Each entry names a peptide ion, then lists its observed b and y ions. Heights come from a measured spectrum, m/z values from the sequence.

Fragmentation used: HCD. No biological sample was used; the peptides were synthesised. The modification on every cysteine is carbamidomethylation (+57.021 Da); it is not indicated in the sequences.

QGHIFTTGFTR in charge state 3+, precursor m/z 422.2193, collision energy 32
175.119 280 y1
186.087 20 b2
212.121 40 y3++
276.167 310 y2
291.156 10 y5++
323.146 290 b3
423.235 290 y3
436.230 140 b4
480.257 999 y4
581.304 490 y5
583.299 70 b5
682.352 240 y6
684.346 30 b6
785.394 10 b7
829.420 90 y7
942.504 30 y8

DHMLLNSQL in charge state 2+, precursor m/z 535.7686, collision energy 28
132.102 579 y1
253.093 240 b2
260.160 100 y2
305.655 80 b5++
347.193 90 y3
362.676 100 b6++
384.134 460 b3
406.192 539 b7++
497.218 959 b4
610.302 999 b5
724.345 799 b6
811.377 340 b7
939.435 270 b8

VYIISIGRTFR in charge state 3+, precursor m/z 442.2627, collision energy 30
263.139 120 b2
375.224 10 y6++
418.741 100 y7++
423.235 10 y3
475.283 350 y8++
531.825 999 y9++
613.356 519 y10++
836.474 10 y7

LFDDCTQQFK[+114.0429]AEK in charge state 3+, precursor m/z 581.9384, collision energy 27
147.113 280 y1
261.160 390 b2
276.155 130 y2
347.193 410 y3
376.187 50 b3
491.214 60 b4
589.330 370 y4
627.301 160 y9++
684.814 180 y10++
736.399 549 y5
742.328 999 y11++
815.862 609 y12++
864.457 450 y6
992.516 260 y7
1093.564 140 y8

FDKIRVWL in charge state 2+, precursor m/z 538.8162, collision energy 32
132.102 310 y1
263.103 190 b2
318.181 140 y2
330.695 60 b5++
380.229 50 b6++
391.198 40 b3
407.769 579 y6++
465.282 350 y7++
473.269 230 b7++
504.282 90 b4
573.351 490 y4
660.383 180 b5
686.435 999 y5
759.451 200 b6
814.530 789 y6
929.557 599 y7
945.531 190 b7

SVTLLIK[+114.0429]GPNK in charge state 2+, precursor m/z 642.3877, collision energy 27
147.113 999 y1
187.108 190 b2
261.156 180 y2
288.155 210 b3
401.239 160 b4
514.324 220 b5
549.338 390 y9++
627.408 100 b6
657.368 490 y5
770.452 779 y6
883.536 569 y7
996.620 260 y8
1097.668 220 y9

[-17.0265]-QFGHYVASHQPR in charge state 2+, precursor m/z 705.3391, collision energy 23
175.119 20 y1
272.172 410 y2
400.230 230 y3
453.188 609 b4
479.249 30 y8++
537.289 160 y4
547.778 170 y9++
576.289 160 y10++
616.251 629 b5
624.321 410 y5
695.358 999 y6
715.320 649 b6
786.357 300 b7
794.427 639 y7
873.389 60 b8
957.490 509 y8
1010.448 110 b9
1138.506 250 b10

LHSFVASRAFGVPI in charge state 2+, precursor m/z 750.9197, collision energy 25
132.102 10 y1
229.155 999 y2
251.150 350 b2
328.223 20 y3
338.182 70 b3
485.251 30 b4
558.801 20 b10++
584.319 50 b5
587.312 190 b11++
636.846 480 b12++
655.356 30 b6
685.372 110 b13++
694.378 100 y13++
846.483 60 y8
898.489 10 b8
917.520 110 y9
969.526 30 b9
1016.589 90 y10
1116.595 60 b10
1163.657 80 y11
1173.616 40 b11
1250.689 320 y12
1272.685 629 b12